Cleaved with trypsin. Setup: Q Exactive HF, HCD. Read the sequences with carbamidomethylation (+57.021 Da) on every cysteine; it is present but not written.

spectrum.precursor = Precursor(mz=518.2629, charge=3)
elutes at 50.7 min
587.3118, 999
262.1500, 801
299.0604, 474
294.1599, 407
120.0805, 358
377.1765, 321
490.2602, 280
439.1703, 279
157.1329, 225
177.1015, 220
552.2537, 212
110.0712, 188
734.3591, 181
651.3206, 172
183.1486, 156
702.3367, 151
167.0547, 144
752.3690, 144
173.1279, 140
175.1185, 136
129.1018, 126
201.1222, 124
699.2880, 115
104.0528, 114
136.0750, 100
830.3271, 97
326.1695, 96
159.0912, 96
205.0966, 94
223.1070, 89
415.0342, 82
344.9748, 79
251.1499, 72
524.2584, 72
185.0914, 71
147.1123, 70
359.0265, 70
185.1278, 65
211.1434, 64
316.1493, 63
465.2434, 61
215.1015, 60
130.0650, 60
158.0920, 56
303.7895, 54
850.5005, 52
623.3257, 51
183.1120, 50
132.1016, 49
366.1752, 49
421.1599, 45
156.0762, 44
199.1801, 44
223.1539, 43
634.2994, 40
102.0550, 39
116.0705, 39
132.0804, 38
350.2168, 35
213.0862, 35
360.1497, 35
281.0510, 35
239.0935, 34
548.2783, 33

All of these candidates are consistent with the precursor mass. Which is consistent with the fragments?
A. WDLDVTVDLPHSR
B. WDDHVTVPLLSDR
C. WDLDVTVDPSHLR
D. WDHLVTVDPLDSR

Answer: D
Matching b and y ions: 2 for A, 3 for B, 1 for C and 11 for D.

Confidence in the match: firm
Assignments: y5 at 587.3118, y2 at 262.1500, y5++ at 294.1599, y3 at 377.1765, y4 at 490.2602, b3 at 439.1703, b4 at 552.2537, immonium H at 110.0712, b6-H2O at 734.3591, b5 at 651.3206, int. PL-CO at 183.1486, y6 at 702.3367, b6 at 752.3690, int. VT-CO at 173.1279, y1 at 175.1185, int. VT at 201.1222, int. DPL at 326.1695, immonium W at 159.0912, int. HL at 251.1499, a4 at 524.2584, int. DP-CO at 185.0914, int. PL at 211.1434, int. TVD at 316.1493, int. DHLV at 465.2434, int. VD at 215.1015, y1-NH3 at 158.0920, a5 at 623.3257, int. VT-H2O at 183.1120, int. DHL at 366.1752, b3-H2O at 421.1599, int. HL-CO at 223.1539, int. HLV at 350.2168, int. DP at 213.0862, y3-NH3 at 360.1497